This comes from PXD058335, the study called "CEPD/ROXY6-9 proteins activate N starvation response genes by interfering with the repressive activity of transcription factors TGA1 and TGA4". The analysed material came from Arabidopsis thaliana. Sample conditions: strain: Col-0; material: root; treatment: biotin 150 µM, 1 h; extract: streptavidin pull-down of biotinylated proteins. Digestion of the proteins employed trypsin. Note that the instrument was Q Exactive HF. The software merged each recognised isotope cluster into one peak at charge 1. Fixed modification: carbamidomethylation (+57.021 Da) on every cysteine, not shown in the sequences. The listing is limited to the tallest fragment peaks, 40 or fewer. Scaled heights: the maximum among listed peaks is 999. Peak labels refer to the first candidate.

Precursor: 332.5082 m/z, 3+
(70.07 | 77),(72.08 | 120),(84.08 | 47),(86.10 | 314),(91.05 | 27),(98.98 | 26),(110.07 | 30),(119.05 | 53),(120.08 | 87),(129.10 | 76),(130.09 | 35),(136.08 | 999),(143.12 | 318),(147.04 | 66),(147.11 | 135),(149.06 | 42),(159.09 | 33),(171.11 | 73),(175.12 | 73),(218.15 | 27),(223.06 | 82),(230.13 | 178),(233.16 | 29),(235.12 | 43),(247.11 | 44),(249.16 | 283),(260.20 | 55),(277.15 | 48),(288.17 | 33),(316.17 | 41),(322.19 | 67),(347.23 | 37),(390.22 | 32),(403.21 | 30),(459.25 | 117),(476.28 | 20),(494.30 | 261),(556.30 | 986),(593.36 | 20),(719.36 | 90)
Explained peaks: 175.12: y1, 322.19: y2, 459.25: y3, 230.13: y3(2+), 556.30: y4, 719.36: y5, 277.15: b2, 249.16: a2, 235.12: internal PH, 70.07: imm P, 86.10: imm L/I, 110.07: imm H, 120.08: imm F, 136.08: imm Y
Peptide matches:
1. YLYPHFR, 0.99
Modified residues: none | Monoisotopic mass: 994.5025 Da | Mass error: +0.3 ppm | Intensity explained: 66% | Bonds covered: 5 of 6 | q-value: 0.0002 | Protein: 26S proteasome non-ATPase regulatory subunit 6 homolog (RPN7, Q93Y35) | Location: 285-291 | Taxon: Arabidopsis thaliana | Measured neutral mass: 994.503 Da